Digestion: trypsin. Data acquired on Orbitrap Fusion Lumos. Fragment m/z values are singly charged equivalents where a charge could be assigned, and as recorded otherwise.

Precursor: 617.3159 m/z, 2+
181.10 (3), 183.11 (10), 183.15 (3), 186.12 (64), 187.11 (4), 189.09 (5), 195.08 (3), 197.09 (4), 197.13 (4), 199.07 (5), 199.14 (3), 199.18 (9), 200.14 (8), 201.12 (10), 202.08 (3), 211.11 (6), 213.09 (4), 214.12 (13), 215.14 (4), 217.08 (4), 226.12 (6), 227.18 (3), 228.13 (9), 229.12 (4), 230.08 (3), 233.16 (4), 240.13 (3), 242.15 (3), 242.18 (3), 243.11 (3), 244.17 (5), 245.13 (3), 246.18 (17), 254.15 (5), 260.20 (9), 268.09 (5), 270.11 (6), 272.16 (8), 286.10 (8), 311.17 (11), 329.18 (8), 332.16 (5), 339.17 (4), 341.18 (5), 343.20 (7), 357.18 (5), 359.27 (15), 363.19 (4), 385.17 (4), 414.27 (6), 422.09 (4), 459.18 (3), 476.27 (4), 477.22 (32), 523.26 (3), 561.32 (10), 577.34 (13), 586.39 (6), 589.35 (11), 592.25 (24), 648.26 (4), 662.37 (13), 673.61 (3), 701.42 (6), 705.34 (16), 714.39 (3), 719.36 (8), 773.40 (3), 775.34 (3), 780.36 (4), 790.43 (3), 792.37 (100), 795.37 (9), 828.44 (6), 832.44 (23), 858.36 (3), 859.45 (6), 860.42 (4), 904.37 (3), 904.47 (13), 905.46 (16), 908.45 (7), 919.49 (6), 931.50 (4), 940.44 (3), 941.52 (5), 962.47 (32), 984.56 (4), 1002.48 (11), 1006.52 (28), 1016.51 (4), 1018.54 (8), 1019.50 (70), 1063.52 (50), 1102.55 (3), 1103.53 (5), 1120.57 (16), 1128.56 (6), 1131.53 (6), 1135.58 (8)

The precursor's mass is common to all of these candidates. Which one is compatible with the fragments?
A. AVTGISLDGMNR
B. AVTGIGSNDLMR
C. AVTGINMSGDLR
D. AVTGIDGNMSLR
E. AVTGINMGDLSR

(A)

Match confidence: high, 99%
Peak labels: 477.22 is y4, 592.25 is y5, 705.34 is y6, 792.37 is y7, 905.46 is y8, 962.47 is y9, 1063.52 is y10, 272.16 is b3, 329.18 is b4, 775.34 is y7-NH3, 523.26 is y10-H2O++, 254.15 is b3-H2O, 311.17 is b4-H2O, 244.17 is a3